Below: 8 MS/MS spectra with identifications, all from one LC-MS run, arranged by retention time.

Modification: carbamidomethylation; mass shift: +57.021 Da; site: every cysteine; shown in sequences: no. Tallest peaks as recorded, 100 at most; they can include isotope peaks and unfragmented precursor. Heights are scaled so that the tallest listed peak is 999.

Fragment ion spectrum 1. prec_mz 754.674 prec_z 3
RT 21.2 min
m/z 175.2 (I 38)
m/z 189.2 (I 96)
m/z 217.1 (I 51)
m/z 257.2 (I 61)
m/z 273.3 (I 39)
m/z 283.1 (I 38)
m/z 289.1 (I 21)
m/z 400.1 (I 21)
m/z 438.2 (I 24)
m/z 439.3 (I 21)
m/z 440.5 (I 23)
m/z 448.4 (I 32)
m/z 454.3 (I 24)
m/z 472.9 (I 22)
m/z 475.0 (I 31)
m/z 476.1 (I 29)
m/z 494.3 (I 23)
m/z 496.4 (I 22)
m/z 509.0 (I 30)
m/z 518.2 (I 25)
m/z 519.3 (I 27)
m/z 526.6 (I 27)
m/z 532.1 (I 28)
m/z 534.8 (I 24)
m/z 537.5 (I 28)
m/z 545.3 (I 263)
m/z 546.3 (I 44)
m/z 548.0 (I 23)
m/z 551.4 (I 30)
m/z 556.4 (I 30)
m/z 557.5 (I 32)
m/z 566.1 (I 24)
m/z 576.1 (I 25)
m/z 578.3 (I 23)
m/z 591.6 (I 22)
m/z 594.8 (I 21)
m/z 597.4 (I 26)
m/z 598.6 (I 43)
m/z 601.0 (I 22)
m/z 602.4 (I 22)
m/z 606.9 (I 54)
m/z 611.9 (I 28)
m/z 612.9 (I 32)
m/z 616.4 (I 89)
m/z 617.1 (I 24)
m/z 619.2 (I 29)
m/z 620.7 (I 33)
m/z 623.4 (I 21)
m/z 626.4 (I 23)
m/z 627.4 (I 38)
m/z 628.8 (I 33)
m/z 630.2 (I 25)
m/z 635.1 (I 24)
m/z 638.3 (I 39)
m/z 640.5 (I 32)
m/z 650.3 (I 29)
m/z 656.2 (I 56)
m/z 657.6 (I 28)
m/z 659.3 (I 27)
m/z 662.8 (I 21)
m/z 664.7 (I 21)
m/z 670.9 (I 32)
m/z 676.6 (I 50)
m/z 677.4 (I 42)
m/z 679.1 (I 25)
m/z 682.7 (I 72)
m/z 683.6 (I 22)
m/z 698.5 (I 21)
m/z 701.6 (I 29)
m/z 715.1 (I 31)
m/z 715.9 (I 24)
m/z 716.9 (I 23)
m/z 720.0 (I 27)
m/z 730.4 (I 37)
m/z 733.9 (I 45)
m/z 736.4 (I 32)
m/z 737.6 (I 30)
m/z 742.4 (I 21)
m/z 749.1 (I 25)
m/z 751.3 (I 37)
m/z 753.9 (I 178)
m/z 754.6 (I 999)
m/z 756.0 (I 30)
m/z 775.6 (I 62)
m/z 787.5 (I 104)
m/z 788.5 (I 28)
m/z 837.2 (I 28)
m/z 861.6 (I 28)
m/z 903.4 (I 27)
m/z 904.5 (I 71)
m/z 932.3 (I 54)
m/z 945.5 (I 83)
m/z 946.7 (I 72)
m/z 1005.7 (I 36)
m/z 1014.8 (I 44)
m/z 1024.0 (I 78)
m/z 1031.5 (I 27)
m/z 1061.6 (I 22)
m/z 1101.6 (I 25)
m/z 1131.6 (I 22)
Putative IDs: {"SEPGKGVGMGSGSGEGTGNAPSGER": 0.99}
Formula: C88H144N30O38S; Bond coverage: 11 of 24; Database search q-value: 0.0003
Marked peaks:
| m/z | ion |
|---|---|
| 175.2 | y1 |
| 189.2 | a2 |
| 217.1 | b2 |
| 448.4 | y4 |
| 494.3 | b11++ |
| 545.3 | y5 |
| 546.3 | y5 13C |
| 556.4 | b6 |
| 594.8 | b14++ |
| 616.4 | y6 |
| 659.3 | b15++ |
| 730.4 | y7 |
| 787.5 | y8 |
| 788.5 | y8 13C |
| 945.5 | y10 |

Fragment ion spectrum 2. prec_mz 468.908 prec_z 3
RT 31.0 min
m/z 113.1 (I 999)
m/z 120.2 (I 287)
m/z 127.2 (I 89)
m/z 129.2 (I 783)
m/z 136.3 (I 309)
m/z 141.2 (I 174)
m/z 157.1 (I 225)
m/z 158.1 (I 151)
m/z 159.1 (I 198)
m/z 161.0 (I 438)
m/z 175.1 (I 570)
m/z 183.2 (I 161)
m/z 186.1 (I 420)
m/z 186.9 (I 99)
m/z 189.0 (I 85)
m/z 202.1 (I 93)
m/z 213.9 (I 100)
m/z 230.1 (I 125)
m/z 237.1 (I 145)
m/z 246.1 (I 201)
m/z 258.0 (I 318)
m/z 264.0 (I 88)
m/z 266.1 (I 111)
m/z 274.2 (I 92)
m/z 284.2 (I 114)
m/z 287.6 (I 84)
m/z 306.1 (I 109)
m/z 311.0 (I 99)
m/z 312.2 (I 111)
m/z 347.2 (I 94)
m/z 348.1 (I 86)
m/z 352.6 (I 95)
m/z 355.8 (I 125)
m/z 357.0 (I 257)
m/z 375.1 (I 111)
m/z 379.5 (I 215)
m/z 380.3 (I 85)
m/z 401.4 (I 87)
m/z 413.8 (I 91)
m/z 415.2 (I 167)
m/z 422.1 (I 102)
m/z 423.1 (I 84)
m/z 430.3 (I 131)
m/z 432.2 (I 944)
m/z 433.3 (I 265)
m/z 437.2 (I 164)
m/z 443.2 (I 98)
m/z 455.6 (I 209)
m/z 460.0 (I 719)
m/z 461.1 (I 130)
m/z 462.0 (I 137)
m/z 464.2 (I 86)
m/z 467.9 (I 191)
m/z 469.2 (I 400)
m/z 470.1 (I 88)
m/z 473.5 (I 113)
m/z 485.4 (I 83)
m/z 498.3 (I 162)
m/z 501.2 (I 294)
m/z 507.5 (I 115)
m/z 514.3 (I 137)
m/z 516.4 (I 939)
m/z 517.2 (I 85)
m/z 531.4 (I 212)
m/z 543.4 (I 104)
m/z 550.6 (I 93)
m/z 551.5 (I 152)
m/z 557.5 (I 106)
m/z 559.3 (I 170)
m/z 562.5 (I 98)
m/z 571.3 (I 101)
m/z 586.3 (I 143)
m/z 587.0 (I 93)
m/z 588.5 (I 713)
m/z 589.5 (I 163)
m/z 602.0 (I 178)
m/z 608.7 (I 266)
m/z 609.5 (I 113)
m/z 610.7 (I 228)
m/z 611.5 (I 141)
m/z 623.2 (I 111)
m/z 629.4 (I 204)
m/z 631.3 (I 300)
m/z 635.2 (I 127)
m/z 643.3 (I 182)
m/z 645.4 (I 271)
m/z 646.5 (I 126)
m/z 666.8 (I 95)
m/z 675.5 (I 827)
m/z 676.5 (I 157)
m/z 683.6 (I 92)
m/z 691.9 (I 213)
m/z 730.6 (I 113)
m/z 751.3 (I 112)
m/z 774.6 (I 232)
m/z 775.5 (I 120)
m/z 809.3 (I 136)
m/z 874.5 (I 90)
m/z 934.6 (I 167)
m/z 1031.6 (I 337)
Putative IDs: {"GMGKPCVSGVGSIR": 0.99}
Formula: C57H101N19O18S2; Bond coverage: 10 of 13; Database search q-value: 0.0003
Marked peaks:
| m/z | ion |
|---|---|
| 157.1 | y1-H2O |
| 161.0 | a2 |
| 175.1 | y1 |
| 246.1 | b3 |
| 432.2 | y4 |
| 433.3 | y4 13C |
| 516.4 | y10++ |
| 531.4 | y5 |
| 559.3 | b12++ |
| 588.5 | y6 |
| 589.5 | y6 13C |
| 631.3 | b6 |
| 675.5 | y7 |
| 676.5 | y7 13C |
| 774.6 | y8 |
| 775.5 | y8 13C |
| 874.5 | b9 |
| 934.6 | y9 |
| 1031.6 | y10 |

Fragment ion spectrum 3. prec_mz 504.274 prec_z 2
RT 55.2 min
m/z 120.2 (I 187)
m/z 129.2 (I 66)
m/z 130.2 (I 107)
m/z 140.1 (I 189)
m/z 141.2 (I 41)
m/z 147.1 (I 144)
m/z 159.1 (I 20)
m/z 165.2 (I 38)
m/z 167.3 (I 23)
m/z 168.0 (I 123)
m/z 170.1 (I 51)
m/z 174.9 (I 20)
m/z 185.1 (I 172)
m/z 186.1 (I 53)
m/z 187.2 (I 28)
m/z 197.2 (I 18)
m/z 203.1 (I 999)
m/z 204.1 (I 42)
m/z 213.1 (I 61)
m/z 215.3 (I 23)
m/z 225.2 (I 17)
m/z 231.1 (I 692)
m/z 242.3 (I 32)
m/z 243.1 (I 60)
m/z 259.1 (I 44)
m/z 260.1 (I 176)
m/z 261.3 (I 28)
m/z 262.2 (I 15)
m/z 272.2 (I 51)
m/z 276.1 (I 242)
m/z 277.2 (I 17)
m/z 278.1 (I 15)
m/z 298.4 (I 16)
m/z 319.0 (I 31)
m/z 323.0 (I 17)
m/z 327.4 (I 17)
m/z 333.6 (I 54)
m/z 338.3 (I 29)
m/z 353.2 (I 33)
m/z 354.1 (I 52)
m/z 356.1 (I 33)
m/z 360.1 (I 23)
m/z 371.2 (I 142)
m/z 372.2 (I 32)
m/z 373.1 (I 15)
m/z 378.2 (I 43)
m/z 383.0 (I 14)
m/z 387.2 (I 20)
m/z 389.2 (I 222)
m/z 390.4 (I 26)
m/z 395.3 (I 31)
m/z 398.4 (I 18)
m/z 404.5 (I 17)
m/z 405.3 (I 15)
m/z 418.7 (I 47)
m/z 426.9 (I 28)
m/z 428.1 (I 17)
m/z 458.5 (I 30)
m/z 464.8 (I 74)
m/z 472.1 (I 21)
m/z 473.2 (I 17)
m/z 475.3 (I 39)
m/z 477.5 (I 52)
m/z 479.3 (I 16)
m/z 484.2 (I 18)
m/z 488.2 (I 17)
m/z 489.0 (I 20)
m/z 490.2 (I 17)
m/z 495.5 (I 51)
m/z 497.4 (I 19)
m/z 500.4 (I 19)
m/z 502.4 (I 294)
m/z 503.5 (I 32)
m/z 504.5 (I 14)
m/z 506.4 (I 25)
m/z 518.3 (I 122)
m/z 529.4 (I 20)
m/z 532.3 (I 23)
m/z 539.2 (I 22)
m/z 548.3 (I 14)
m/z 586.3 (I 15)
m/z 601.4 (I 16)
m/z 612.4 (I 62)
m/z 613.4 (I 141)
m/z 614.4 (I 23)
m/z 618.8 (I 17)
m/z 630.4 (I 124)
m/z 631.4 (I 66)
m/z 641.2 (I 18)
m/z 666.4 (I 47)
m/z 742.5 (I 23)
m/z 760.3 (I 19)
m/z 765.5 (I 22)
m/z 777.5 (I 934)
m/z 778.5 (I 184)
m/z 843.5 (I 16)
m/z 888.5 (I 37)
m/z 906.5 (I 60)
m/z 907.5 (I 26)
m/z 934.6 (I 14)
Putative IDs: {"TEFQIELK": 0.99}
Formula: C46H74N10O15; Bond coverage: 6 of 7; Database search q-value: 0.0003
Marked peaks:
| m/z | ion |
|---|---|
| 120.2 | immonium F |
| 147.1 | y1 |
| 203.1 | a2 |
| 213.1 | b2-H2O |
| 231.1 | b2 |
| 260.1 | y2 |
| 360.1 | b3-H2O |
| 371.2 | y3-H2O |
| 378.2 | b3 |
| 389.2 | y3 |
| 390.4 | y3 13C |
| 612.4 | y5-H2O |
| 613.4 | y5-NH3 |
| 614.4 | y5-NH3 13C |
| 630.4 | y5 |
| 631.4 | y5 13C |
| 777.5 | y6 |
| 778.5 | y6 13C |
| 888.5 | y7-H2O |
| 906.5 | y7 |
| 907.5 | y7 13C |

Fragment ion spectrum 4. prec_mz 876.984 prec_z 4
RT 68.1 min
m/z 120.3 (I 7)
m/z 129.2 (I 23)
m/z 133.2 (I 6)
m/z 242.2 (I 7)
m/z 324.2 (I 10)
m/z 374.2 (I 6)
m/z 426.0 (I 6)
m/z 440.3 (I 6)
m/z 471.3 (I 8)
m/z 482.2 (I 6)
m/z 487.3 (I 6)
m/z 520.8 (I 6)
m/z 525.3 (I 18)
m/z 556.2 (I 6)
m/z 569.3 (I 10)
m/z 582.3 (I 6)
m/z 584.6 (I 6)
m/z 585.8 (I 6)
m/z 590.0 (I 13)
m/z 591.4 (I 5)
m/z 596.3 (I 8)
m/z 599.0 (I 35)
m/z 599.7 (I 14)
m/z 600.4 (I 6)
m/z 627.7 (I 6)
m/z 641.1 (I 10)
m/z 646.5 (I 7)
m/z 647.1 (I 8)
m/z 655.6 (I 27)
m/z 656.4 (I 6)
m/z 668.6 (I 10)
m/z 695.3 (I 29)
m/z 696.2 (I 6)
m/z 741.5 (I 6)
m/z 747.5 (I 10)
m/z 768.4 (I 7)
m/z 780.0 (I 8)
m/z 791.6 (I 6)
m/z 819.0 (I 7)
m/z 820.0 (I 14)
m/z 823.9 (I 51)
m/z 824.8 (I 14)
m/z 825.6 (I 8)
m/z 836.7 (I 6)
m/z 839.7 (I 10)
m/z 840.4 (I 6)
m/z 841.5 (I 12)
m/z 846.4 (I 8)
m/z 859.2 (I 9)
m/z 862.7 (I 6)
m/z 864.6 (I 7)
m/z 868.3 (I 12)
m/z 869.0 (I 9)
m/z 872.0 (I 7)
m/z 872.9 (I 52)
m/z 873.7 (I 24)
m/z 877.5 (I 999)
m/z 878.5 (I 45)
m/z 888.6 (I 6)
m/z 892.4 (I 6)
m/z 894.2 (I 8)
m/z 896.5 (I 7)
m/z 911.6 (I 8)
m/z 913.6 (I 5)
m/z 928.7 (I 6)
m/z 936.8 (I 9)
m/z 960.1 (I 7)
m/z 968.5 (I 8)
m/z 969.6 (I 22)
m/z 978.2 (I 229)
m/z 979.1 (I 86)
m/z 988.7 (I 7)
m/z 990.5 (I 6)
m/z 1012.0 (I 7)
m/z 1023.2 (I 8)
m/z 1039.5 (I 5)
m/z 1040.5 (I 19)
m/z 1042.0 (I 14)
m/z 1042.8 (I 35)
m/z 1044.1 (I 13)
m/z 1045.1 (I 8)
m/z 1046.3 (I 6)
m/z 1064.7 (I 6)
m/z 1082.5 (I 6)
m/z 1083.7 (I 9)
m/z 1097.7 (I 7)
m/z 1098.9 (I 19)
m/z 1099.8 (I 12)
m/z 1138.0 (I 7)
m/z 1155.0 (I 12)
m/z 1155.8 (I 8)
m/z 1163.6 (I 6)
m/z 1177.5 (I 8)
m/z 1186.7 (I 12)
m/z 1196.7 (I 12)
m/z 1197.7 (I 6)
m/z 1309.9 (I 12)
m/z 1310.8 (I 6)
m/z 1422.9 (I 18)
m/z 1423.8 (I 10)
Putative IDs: {"QGLSRPEAPLFLIKPANTFRPSGASVAVPEAAGR": 0.90}
Formula: C157H254N46O45; Bond coverage: 8 of 33; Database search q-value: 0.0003
Marked peaks:
| m/z | ion |
|---|---|
| 374.2 | y4 |
| 582.3 | y6-H2O |
| 599.0 | b11++ |
| 600.4 | y6 |
| 655.6 | b12++ |
| 695.3 | y21+++ |
| 768.4 | b7 |
| 894.2 | y18++ |
| 978.2 | y20++ |
| 1098.9 | y22++ |
| 1196.7 | b11 |
| 1197.7 | b11 13C |
| 1422.9 | b13 |
| 1423.8 | b13 13C |

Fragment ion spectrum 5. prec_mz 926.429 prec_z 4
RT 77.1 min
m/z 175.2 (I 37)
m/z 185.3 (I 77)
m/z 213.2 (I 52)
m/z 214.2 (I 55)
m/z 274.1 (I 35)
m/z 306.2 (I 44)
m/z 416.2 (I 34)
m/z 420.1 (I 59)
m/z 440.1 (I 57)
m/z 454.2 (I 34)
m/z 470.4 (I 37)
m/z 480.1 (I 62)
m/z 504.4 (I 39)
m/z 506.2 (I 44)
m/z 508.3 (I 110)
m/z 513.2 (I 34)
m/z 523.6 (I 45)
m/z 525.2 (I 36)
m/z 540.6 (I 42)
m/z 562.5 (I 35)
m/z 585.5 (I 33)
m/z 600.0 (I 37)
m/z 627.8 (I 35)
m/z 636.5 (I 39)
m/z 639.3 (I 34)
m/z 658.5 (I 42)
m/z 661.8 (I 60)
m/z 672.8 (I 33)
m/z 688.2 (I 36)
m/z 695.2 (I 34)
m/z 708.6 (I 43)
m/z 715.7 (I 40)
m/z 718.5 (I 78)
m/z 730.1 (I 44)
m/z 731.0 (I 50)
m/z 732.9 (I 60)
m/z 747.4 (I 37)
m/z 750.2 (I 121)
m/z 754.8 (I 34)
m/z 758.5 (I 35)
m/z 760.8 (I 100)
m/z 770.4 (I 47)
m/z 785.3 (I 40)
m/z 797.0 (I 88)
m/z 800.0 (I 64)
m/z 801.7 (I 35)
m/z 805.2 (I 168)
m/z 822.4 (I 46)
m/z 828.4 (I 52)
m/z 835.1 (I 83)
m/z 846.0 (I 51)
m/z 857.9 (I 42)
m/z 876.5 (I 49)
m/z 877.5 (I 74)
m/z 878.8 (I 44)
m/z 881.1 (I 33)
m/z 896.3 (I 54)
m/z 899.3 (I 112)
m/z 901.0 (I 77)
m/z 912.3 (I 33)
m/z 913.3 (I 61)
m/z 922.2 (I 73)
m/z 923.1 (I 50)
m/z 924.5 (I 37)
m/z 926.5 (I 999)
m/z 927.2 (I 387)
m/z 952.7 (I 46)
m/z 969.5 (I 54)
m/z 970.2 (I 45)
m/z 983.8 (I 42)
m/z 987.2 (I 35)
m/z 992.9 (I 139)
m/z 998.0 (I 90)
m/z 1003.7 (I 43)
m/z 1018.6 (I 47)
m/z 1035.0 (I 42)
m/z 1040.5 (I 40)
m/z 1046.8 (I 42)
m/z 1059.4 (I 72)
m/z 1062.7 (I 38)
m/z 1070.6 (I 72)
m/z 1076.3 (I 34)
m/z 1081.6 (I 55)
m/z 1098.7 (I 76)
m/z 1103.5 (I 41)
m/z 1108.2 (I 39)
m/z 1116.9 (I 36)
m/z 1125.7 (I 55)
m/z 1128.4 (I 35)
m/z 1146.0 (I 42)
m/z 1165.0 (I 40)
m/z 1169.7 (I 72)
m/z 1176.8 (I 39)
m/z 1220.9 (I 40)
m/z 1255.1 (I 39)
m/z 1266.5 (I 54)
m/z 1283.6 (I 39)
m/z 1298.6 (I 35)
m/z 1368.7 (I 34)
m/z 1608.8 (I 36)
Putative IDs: {"VIDGFM[Oxidation]AQTGDPTGTGSGGSELPDLNAEFNAEPHVR": 0.99}
Formula: C157H240N44O58S; Bond coverage: 13 of 35; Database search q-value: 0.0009
Marked peaks:
| m/z | ion |
|---|---|
| 175.2 | y1 |
| 185.3 | a2 |
| 213.2 | b2 |
| 274.1 | y2 |
| 508.3 | y4 |
| 585.5 | y10++ |
| 708.6 | y6 |
| 732.9 | y21+++ |
| 750.2 | b7 |
| 760.8 | y22-H2O+++ or y22-NH3+++ |
| 805.2 | y14++ |
| 822.4 | y7 |
| 922.2 | p-H2O++++ |
| 969.5 | y8 |
| 998.0 | y18++ |
| 1018.6 | b10-H2O |
| 1169.7 | y10 |
| 1283.6 | y11 |
| 1608.8 | y14 |

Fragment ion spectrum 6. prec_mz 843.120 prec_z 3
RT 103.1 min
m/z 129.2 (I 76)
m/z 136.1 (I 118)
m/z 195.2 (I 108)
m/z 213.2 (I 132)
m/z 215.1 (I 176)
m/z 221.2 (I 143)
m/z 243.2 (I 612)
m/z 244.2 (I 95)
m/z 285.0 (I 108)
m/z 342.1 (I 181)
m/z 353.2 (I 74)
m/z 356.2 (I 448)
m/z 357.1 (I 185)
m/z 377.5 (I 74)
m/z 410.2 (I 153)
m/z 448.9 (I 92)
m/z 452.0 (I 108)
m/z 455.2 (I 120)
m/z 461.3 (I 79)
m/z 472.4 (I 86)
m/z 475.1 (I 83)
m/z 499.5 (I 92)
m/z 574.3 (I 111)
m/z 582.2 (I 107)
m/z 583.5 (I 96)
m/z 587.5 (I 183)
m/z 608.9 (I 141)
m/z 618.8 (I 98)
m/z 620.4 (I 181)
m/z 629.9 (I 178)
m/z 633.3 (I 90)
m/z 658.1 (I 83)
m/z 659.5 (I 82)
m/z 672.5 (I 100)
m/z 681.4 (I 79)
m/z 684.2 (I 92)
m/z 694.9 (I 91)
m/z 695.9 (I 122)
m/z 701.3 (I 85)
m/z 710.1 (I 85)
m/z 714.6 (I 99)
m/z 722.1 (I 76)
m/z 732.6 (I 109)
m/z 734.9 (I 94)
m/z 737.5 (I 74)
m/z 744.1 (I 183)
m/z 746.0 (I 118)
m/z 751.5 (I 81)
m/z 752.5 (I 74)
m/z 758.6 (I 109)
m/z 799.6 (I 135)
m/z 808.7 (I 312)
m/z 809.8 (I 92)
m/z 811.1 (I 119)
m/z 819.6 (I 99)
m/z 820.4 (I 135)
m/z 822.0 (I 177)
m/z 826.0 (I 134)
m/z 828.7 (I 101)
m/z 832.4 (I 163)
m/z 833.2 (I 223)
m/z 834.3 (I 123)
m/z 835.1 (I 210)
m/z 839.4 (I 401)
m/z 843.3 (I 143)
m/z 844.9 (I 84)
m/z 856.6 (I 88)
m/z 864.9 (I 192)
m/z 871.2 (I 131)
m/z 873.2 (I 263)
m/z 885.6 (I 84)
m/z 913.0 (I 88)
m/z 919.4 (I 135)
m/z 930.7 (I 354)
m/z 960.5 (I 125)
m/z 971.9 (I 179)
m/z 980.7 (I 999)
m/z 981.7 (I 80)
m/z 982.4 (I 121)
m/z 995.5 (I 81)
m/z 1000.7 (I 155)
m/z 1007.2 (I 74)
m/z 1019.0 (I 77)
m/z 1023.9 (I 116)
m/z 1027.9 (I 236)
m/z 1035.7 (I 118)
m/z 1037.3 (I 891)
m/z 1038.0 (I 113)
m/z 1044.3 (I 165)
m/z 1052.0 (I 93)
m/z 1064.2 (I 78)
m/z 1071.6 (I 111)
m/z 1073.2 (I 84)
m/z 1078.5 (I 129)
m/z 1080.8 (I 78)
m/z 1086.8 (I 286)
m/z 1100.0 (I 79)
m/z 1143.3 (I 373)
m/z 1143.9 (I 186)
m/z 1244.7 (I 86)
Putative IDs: {"IELVLTNEELDLAMREADIAIR": 0.99}
Formula: C109H187N29O37S; Bond coverage: 11 of 21; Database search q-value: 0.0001
Marked peaks:
| m/z | ion |
|---|---|
| 215.1 | a2 |
| 243.2 | b2 |
| 356.2 | b3 |
| 472.4 | y4 |
| 587.5 | y5 |
| 629.9 | y11++ |
| 744.1 | y13++ |
| 808.7 | y14++ |
| 871.2 | b15++ |
| 873.2 | y15++ |
| 980.7 | y17++ |
| 1037.3 | y18++ |
| 1086.8 | y19++ |
| 1143.3 | y20++ |

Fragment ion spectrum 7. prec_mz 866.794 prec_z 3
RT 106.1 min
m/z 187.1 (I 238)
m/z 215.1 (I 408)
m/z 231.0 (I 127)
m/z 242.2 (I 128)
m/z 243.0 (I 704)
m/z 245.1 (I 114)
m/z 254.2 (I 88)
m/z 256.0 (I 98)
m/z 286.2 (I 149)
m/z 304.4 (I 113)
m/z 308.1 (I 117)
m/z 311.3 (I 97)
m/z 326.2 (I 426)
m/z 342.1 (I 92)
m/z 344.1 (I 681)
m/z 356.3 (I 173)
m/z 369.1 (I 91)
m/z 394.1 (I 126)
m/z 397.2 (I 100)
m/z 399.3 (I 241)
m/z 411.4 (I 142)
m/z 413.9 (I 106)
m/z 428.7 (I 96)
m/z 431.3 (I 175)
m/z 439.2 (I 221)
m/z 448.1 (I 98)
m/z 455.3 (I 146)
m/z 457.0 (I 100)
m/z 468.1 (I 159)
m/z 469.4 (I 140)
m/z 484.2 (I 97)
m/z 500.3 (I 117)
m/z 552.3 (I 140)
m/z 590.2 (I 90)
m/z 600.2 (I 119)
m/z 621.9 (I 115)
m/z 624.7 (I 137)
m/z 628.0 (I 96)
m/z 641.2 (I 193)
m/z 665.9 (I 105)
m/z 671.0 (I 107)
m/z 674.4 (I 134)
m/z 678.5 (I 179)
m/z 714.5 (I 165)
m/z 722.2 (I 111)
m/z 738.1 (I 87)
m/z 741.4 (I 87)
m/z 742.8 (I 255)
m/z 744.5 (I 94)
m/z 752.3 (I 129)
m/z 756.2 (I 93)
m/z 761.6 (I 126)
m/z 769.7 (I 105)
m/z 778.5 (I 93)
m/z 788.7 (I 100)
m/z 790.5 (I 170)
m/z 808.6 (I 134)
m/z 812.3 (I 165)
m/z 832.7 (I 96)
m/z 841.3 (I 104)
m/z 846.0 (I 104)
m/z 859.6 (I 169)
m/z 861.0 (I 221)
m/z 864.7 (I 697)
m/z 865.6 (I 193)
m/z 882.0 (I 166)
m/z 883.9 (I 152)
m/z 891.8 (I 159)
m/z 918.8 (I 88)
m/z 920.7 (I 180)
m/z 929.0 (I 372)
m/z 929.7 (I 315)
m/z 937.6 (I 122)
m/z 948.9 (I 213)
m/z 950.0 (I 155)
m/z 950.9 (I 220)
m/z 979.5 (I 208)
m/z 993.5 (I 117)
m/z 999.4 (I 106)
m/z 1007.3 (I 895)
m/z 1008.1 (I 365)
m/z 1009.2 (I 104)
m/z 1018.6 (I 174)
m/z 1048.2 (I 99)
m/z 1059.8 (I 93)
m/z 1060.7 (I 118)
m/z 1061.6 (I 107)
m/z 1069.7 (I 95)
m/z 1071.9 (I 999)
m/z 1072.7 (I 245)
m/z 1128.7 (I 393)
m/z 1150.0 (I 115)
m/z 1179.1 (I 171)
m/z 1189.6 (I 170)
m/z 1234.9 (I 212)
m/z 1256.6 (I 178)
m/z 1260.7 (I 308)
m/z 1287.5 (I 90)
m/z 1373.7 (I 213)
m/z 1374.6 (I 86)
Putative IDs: {"LETIEGVELIQIAEDLASGADKQR": 0.99}
Formula: C111H188N30O41; Bond coverage: 12 of 23; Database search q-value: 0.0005
Marked peaks:
| m/z | ion |
|---|---|
| 215.1 | a2 |
| 243.0 | b2 |
| 326.2 | b3-H2O |
| 344.1 | b3 |
| 431.3 | y3 |
| 674.4 | y6 |
| 861.0 | p-H2O+++ |
| 864.7 | y16++ |
| 883.9 | b16++ |
| 929.0 | y17++ |
| 1007.3 | y19++ |
| 1071.9 | y20++ |
| 1189.6 | y11 |
| 1260.7 | y12 |
| 1373.7 | y13 |
| 1374.6 | y13 13C |

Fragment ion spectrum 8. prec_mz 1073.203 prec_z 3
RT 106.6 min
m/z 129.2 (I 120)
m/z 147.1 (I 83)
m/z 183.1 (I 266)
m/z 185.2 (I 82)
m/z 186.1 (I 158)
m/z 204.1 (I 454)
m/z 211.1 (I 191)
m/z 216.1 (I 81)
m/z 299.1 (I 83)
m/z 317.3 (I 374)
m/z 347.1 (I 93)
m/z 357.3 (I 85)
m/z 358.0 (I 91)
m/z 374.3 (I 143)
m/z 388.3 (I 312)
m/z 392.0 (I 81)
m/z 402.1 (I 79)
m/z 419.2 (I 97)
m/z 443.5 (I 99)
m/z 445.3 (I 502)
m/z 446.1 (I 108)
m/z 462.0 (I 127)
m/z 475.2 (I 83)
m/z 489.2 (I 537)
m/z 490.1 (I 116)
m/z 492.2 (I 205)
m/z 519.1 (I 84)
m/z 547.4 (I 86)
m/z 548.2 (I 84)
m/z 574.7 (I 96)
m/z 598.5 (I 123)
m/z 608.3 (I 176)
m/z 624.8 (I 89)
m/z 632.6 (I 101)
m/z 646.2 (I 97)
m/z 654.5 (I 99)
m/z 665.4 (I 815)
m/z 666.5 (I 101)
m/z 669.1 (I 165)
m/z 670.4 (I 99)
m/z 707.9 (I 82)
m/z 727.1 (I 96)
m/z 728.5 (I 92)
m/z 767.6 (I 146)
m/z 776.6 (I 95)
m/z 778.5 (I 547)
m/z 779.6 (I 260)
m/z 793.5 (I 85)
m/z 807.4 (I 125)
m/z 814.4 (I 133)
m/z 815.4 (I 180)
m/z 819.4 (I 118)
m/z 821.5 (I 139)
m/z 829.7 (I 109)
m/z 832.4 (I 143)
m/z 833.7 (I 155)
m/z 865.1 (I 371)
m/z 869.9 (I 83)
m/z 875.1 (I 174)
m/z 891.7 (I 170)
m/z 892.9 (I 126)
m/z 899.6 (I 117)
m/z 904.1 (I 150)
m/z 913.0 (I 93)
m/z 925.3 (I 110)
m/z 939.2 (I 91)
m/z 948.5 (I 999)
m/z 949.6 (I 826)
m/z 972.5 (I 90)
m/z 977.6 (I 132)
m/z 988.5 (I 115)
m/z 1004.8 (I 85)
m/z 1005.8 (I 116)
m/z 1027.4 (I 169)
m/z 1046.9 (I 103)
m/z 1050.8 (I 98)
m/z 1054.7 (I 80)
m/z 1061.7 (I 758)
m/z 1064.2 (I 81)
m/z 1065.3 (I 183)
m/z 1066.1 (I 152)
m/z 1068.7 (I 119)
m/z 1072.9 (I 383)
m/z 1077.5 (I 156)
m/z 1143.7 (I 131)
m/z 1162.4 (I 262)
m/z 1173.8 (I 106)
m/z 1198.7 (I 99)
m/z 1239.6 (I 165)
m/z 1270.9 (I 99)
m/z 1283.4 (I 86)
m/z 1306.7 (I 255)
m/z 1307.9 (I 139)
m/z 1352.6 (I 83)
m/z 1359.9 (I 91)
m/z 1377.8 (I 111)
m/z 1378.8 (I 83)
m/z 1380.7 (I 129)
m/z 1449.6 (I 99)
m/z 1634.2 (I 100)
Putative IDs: {"SKQFCYFDYPIYDIAGSTLGIIGYGALGK": 0.99}
Formula: C151H221N33O43S; Bond coverage: 17 of 28; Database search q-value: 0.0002
Marked peaks:
| m/z | ion |
|---|---|
| 147.1 | y1 |
| 186.1 | y2-H2O |
| 204.1 | y2 |
| 216.1 | b2 |
| 317.3 | y3 |
| 388.3 | y4 |
| 445.3 | y5 |
| 446.1 | y5 13C |
| 608.3 | y6 |
| 665.4 | y7 |
| 666.5 | y7 13C |
| 778.5 | y8 |
| 779.6 | y8 13C |
| 814.4 | b6 |
| 891.7 | y9 |
| 948.5 | y10 |
| 1061.7 | y11 |
| 1239.6 | b9 |
| 1306.7 | y14 |
| 1307.9 | y14 13C |
| 1377.8 | y15 |
| 1378.8 | y15 13C |
| 1449.6 | b11 |

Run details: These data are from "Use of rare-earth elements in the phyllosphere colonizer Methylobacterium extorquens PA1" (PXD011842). The sample was prepared from Methylorubrum extorquens PA1. The study examines how rare-earth elements such as La3+ regulate methanol dehydrogenases and other proteins in the phyllosphere bacterium Methylobacterium extorquens PA1. Proteomes of bacteria recovered from Arabidopsis thaliana leaves (in planta) were compared with those of bacteria grown on plates, and La3+-regulated proteins were identified in defined media. The sample: strain: PA1; material: bacterial cells. The digesting enzyme was trypsin. Data were collected with HCD fragmentation on Orbitrap Fusion. MS2 resolution: low (0.5 m/z tolerance).